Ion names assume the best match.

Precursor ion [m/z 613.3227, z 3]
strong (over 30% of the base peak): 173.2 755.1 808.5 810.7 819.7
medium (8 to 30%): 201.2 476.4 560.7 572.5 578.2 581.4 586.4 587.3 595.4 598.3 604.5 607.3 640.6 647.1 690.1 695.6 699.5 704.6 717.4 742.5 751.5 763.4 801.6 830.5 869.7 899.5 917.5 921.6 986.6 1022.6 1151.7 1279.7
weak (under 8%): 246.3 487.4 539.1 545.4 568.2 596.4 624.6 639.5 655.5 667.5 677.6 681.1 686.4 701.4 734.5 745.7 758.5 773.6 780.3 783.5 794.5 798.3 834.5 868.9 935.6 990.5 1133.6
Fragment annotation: 819.7 y14++; 808.5 y7; 810.7 y14-H2O++; 173.2 a2; 755.1 y13++; 1151.7 y10; 586.4 y5-H2O; 1022.6 y9; 201.2 b2; 604.5 y5; 921.6 y8; 751.5 y6; 917.5 b8; 640.6 y11++; 1279.7 y11; 695.6 y12-H2O++; 704.6 y12++; 587.3 y5-H2O isotope; 899.5 b8-H2O; 476.4 y4; 1133.6 y10-H2O; 868.9 y15++; 246.3 y2
Assignment: TVETQKETLGFQTEVK
Assignment confidence: almost certain
Other contenders: none
Modifications: none; Chemical formula: C80H132N20O29; Error: -0.3 ppm; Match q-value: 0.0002; Order not shown by the fragments: T13-E14, V15-K16

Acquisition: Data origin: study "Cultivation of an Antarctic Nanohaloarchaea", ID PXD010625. Sample conditions: run type: fraction series; organism: Candidatus Nanohaloarchaeum antarcticus with Halorubrum lacusprofundi (enrichment co-culture); material: cells (whole cell protein extract); extract: SDS-PAGE gel slice, in-gel trypsin digest; fraction: gel slice 52-95 kDa. The digestion used trypsin. Instrument: Orbitrap Fusion Lumos. Low-resolution MS/MS; allow 0.5 m/z on fragment masses.